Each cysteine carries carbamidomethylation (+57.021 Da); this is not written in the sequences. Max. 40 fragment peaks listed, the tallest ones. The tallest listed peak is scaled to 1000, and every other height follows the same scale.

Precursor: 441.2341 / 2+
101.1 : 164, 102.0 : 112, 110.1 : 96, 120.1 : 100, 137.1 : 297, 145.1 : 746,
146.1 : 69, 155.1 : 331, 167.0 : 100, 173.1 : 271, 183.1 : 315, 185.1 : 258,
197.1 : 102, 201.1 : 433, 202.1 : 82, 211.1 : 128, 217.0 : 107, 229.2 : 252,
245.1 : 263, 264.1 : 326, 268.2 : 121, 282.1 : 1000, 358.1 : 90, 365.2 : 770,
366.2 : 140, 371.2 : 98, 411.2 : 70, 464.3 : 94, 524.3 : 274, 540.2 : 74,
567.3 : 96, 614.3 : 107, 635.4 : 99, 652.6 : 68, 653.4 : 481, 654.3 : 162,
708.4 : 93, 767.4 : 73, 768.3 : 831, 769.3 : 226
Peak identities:
185.1  y1 +R(+10)
282.1  y2 +P
411.2  y3 +E
524.3  y4 +L
653.4  y5 +E
768.3  y6 +D
229.2  b2 +ID
358.1  b3 +E
167.0  y1-H2O
264.1  y2-H2O
635.4  y5-H2O
211.1  b2-H2O
201.1  a2
654.3  y5 13C
769.3  y6 13C
Leading candidate: IDELEPR(+10) (prob. 99%)
PTMs: a heavy SILAC label on R7
Precursor mass error: +0.8 ppm
Intensity explained: 50%
Bond coverage: 6 of 6
Source protein: Neutral alpha-glucosidase AB (GANAB, Q14697)
Residues: 103-109
Observed mass: 880.454 Da
Order not fixed by the main ion series: none

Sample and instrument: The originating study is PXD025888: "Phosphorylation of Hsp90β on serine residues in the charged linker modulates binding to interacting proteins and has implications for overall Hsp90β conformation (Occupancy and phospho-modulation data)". The sample analysed here came from Homo sapiens. Acquisition instrument: Orbitrap Fusion. Fragments were measured at unit resolution, so match them within 0.5 m/z.